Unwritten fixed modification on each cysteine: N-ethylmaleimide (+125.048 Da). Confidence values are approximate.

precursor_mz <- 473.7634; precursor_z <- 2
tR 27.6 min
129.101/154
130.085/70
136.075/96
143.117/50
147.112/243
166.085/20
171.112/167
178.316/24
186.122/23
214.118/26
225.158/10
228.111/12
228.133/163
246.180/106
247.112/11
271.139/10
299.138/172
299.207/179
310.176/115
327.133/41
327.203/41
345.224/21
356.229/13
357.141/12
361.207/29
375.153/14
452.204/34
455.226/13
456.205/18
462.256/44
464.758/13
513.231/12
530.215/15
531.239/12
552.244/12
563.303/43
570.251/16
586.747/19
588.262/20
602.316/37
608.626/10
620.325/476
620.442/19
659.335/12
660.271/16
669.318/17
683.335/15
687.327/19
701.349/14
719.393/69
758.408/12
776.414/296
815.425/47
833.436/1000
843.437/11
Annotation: y1 +K = 147.112 | y2 +V = 246.180 | y3 +D = 361.207 | y4 +T = 462.256 | y5 +T = 563.303 | y6 +G = 620.325 | y7 +V = 719.393 | y8 +G = 776.414 | y9 +G = 833.436 | b2 +IG = 171.112 | b3 +G = 228.133 | b4 +V = 327.203 | b8 = 701.349 | y1-18 = 129.101 | y1-17 = 130.085 | y6-18 = 602.316 | y8-18 = 758.408 | y9-18 = 815.425 | b8-18 = 683.335 | a2 = 143.117 | a4 = 299.207 | parent-18(2+) = 464.758 | GGV internal = 214.118 | GGVG internal = 271.139 | GTTD internal = 375.153
Match: IGGVGTTDVK - near certain
Mods: none
Elemental formula: C40H71N11O15
Theoretical neutral mass: 945.5131 Da
Mass error: -0.9 ppm
Cleavages seen: 9 of 9
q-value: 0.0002
Neutral mass: 945.512 Da
Stretches of unproven order: none

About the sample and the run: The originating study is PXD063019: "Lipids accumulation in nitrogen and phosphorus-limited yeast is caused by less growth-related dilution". Organisms in this study: Yarrowia lipolytica and Rhodotorula toruloides. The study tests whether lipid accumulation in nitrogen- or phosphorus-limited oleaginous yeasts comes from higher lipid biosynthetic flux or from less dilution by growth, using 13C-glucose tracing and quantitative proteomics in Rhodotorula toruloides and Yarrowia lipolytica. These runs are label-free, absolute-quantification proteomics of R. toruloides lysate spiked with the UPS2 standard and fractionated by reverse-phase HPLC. Sample details: strain: IFO0880; material: cells; method: label-free data-dependent acquisition, Orbitrap Fusion Lumos. The proteins underwent trypsin digestion. Precursor fragmentation: HCD.